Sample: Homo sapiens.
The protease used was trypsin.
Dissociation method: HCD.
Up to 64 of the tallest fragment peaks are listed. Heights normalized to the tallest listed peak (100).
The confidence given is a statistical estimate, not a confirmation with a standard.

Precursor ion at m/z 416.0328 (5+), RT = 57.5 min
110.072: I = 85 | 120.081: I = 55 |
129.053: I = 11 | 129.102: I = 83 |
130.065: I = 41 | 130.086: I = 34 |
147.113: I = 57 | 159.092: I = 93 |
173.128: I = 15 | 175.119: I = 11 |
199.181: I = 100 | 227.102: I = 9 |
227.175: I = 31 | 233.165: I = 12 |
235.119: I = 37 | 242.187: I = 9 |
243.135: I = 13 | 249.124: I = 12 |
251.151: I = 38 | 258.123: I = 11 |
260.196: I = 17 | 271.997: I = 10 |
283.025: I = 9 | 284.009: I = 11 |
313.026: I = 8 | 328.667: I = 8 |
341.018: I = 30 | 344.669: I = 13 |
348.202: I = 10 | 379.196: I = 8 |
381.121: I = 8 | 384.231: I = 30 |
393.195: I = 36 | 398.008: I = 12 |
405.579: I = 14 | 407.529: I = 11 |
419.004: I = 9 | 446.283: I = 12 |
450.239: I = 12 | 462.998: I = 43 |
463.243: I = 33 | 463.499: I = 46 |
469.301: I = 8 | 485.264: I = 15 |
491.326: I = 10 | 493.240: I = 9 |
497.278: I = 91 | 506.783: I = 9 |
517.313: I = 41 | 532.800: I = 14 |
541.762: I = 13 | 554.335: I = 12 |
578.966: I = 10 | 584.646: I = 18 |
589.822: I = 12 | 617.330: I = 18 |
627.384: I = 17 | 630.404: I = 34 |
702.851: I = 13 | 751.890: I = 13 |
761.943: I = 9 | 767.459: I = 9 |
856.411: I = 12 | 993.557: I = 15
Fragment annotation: y1+ +K 147.113 | y2+ +L 260.196 | y3+ +W 446.283 | y4+ +A 517.313 | y5+ +L 630.404 | y6+ +H 767.459 | y6++ 384.231 | y8+ +PE 993.557 | y8++ 497.278 | y9++ +A 532.800 | y10++ +N 589.822 | y14+++ 584.646 | b2+ +LL 227.175 | y1-H2O+ 129.102 | y1-NH3+ 130.086 | y2-H2O+ 242.187 | a2+ 199.181 | int PE 227.102 | int PH 235.119 | int HL 251.151 | int AW 258.123 | int LPH 348.202 | int PHLH 485.264 | Imm-H 110.072 | Imm-W 159.092
Interpretation: LLPHLHWNAPEHLAWLK via the M+1 peak (prob. 0.90)
Intensity explained: 58%
Bonds covered: 11 of 16
Taxon: Homo sapiens
Precursor neutral mass: 2075.128 Da (M+1 peak)
Stretches of unproven order: H4-W7, P10-E11